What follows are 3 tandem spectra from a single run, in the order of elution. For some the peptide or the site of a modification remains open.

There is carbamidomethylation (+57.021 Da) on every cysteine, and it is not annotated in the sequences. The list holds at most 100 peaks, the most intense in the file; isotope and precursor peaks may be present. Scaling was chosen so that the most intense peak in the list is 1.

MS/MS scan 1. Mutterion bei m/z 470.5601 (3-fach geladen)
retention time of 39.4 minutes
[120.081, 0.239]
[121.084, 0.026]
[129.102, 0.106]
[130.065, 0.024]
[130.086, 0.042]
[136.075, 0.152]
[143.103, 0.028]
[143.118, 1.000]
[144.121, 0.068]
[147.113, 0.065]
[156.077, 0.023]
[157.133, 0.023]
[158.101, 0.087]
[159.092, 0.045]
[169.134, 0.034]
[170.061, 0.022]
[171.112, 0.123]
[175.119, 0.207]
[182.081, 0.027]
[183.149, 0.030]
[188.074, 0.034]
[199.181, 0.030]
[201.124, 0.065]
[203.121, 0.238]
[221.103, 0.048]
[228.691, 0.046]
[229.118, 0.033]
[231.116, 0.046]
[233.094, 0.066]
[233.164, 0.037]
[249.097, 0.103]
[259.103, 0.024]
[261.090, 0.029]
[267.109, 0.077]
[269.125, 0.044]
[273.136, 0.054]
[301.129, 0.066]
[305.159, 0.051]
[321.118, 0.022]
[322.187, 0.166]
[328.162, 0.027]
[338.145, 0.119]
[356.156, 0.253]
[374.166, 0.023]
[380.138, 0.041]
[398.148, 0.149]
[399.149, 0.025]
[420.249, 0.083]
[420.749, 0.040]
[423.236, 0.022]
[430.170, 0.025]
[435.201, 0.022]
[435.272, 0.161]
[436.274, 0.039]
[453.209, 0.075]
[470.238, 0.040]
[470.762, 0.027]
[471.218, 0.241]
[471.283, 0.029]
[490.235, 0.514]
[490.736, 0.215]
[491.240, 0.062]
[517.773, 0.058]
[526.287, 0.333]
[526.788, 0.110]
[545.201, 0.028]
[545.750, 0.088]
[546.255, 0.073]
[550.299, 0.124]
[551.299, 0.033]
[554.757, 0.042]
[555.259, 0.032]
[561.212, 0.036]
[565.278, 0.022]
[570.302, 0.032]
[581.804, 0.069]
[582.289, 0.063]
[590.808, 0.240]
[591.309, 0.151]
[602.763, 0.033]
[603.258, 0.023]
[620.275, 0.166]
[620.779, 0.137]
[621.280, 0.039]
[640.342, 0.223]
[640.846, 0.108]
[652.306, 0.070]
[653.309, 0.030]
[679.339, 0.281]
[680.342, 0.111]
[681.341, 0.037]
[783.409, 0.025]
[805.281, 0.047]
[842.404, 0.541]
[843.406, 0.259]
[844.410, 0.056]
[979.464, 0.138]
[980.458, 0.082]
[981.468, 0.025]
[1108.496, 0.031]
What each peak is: 120.081 = immonium F | 121.084 = immonium F iso1 | 136.075 = immonium Y | 143.118 = a2 | 144.121 = a2 iso1 | 171.112 = b2 | 175.119 = y1 | 201.124 = int. DI-CO | 229.118 = int. DI | 233.094 = int. ME-CO | 249.097 = int. EH-H2O | 261.090 = int. ME | 267.109 = int. EH | 273.136 = int. HY-CO | 301.129 = int. HY | 305.159 = y2-NH3 | 322.187 = y2 | 380.138 = int. MEH-H2O | 398.148 = int. MEH | 399.149 = int. MEH iso1 | 430.170 = int. EHY | 435.272 = y3 | 436.274 = y3 iso1 | 490.235 = y7²⁺ | 490.736 = y7²⁺ iso1 | 491.240 = y7²⁺ iso2 | 545.201 = int. HYED | 545.750 = y8-H2O²⁺ | 546.255 = y8-H2O²⁺ iso1 | 550.299 = y4 | 551.299 = y4 iso1 | 554.757 = y8²⁺ | 555.259 = y8²⁺ iso1 | 561.212 = int. MEHY | 620.275 = y9²⁺ | 620.779 = y9²⁺ iso1 | 621.280 = y9²⁺ iso2 | 679.339 = y5 | 680.342 = y5 iso1 | 681.341 = y5 iso2 | 842.404 = y6 | 843.406 = y6 iso1 | 844.410 = y6 iso2 | 979.464 = y7 | 1108.496 = y8
Rank 1: GLMEHYEDIFR [0.90]
Modifications: none; Molecular formula: C63H92N16O19S

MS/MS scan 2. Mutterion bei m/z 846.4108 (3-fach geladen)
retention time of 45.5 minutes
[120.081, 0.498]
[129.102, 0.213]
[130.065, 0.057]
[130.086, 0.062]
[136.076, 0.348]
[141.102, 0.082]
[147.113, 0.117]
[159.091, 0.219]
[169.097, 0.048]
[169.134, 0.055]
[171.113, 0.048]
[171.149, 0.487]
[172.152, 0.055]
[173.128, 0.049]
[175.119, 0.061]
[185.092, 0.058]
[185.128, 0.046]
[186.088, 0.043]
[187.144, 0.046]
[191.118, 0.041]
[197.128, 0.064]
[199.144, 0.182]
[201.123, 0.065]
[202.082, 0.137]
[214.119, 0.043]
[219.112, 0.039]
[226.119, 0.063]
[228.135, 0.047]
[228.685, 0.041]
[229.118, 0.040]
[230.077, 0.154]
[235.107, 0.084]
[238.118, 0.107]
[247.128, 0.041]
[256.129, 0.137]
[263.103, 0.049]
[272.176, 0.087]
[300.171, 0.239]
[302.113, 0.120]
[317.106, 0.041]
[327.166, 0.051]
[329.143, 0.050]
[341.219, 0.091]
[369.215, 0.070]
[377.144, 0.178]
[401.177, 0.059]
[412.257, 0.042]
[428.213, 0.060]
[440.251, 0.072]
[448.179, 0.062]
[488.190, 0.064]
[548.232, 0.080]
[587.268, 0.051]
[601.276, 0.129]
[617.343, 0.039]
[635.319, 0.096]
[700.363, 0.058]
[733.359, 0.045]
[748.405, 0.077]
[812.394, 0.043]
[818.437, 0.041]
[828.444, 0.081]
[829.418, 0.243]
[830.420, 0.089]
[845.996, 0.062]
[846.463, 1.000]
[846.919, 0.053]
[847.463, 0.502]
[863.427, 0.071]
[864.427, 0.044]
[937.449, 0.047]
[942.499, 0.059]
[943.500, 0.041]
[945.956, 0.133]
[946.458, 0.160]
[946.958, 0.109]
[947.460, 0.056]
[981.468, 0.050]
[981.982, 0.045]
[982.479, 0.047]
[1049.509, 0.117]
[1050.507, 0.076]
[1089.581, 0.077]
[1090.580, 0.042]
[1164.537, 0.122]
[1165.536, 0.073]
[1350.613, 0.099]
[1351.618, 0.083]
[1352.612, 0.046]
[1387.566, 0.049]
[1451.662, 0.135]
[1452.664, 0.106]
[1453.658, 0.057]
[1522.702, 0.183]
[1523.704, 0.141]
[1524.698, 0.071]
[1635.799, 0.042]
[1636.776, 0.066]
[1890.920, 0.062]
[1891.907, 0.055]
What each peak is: 120.081 = immonium F | 129.102 = y1-H2O | 130.086 = y1-NH3 | 147.113 = y1 | 159.091 = immonium W | 171.149 = a2 | 172.152 = a2 iso1 | 199.144 = b2 | 238.118 = int. APS-H2O | 256.129 = int. APS | 327.166 = int. APSA | 329.143 = int. VND | 369.215 = int. PSAI | 377.144 = int. NDF | 428.213 = b4 | 440.251 = int. PSAIA | 488.190 = int. WDW | 635.319 = y5 | 748.405 = y6 | 812.394 = b8-H2O | 863.427 = y7 | 864.427 = y7 iso1 | 937.449 = y16-NH3²⁺ | 945.956 = y16²⁺ | 946.458 = y16²⁺ iso1 | 946.958 = y16²⁺ iso2 | 947.460 = y16²⁺ iso3 | 981.468 = y17²⁺ | 1049.509 = y8 | 1050.507 = y8 iso1 | 1164.537 = y9 | 1165.536 = y9 iso1 | 1350.613 = y10 | 1351.618 = y10 iso1 | 1352.612 = y10 iso2 | 1451.662 = y11 | 1452.664 = y11 iso1 | 1453.658 = y11 iso2 | 1522.702 = y12 | 1523.704 = y12 iso1 | 1524.698 = y12 iso2 | 1635.799 = y13 | 1890.920 = y16 | 1891.907 = y16 iso1
Rank 1: VVNDFAPSAIATWDWDINDKMK via the M+1 peak [0.99]
Modifications: none; Molecular formula: C115H170N28O35S

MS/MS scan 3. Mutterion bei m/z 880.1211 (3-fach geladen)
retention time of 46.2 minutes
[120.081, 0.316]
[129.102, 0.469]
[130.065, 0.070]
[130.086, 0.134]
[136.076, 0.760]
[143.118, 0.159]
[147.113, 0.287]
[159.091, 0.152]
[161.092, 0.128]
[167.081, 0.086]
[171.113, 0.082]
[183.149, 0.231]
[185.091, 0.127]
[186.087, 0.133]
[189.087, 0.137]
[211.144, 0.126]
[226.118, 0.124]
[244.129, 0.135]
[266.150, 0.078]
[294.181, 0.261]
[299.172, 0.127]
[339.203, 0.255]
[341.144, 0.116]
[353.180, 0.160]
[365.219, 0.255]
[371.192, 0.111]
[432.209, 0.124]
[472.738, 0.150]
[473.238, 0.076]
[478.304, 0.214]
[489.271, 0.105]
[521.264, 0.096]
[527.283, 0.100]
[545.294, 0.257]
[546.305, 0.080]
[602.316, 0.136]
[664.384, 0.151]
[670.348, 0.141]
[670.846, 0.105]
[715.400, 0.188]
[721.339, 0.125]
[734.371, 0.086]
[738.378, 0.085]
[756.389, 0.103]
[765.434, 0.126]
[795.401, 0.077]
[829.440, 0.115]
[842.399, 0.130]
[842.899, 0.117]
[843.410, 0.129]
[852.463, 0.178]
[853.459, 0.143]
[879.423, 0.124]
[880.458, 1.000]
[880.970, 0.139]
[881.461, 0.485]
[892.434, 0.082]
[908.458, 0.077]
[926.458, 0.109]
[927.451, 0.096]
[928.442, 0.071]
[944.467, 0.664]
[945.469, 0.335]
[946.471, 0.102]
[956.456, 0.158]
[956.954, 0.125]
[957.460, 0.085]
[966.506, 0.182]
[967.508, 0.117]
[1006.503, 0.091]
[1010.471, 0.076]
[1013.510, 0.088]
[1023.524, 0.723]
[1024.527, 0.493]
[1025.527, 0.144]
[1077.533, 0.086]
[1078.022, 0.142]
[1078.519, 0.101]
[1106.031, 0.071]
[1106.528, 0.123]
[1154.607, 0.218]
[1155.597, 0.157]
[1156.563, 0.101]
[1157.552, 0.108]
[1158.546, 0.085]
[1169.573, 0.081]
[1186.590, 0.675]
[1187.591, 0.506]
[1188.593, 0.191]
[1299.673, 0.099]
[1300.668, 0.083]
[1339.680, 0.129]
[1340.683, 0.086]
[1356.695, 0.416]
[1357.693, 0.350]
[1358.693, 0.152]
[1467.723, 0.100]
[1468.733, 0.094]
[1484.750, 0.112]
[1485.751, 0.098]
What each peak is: none
Rank 1: unknown

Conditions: Enzyme used for proteolysis: trypsin. Setup: Q Exactive HF, HCD.